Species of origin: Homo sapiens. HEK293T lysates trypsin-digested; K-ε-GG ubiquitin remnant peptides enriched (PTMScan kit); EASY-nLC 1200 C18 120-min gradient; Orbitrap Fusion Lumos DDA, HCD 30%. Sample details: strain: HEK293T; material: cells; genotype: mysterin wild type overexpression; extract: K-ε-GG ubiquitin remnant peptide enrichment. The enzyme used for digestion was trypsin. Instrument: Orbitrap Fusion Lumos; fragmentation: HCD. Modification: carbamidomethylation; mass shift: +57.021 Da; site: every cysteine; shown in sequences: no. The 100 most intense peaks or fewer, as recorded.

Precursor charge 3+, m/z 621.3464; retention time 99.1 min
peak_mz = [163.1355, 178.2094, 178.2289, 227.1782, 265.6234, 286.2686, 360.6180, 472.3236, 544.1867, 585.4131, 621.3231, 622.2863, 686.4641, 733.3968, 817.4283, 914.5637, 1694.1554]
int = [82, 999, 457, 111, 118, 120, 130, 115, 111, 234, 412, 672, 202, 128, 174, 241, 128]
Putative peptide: K(gg)AAMTSLMDLTLLLAR - 0.90
Mods: a diglycine remnant of ubiquitin on K1
Calculated monoisotopic mass: 1861.0165 Da
Share of listed intensity explained: 22%
Bonds covered: 5 of 15
Species: Homo sapiens
Precursor neutral mass: 1861.017 Da
Residues whose order the peaks leave open: K1-L7, D9-L10, L13-R16
Peak labels: 472.3236 is y4+; 585.4131 is y5+; 686.4641 is y6+; 914.5637 is y8+; 817.4283 is b7+